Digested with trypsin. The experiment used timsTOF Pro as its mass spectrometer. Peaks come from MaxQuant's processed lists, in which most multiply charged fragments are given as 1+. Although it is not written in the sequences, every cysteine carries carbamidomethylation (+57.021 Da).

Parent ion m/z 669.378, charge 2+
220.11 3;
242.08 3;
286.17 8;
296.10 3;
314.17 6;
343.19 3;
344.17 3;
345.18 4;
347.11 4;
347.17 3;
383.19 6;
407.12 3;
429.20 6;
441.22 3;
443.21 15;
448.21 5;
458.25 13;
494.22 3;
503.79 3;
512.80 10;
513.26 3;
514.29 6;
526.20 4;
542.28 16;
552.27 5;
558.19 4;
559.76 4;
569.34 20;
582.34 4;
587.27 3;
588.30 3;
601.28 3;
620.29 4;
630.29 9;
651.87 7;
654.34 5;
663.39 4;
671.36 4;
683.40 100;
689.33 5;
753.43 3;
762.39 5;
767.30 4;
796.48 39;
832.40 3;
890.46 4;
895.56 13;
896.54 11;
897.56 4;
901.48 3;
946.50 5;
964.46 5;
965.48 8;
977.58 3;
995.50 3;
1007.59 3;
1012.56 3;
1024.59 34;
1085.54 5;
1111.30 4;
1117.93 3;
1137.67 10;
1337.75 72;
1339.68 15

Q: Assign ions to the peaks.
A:
  458.25 y3+
  683.40 y5+
  796.48 y6+
  895.56 y7+
  1024.59 y8+
  512.80 y8++
  1137.67 y9+
  569.34 y9++
  314.17 b3+
  443.21 b4+
  542.28 b5+
  977.58 b9+
  582.34 b10++
  344.17 y2-NH3+
  441.22 y3-NH3+
  503.79 y8-H2O++
  514.29 a5+
  1337.75 precursor+

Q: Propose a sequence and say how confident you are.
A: AEIEVLPKPWR
Confidence: near certain, 99%

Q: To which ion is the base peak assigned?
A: m/z 683.40 = y5+; the last 5 residues (PKPWR), charge 1+.

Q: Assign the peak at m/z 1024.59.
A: The ion y8+ gives the peak at m/z 1024.59; it corresponds to the last 8 residues (EVLPKPWR), charge 1+.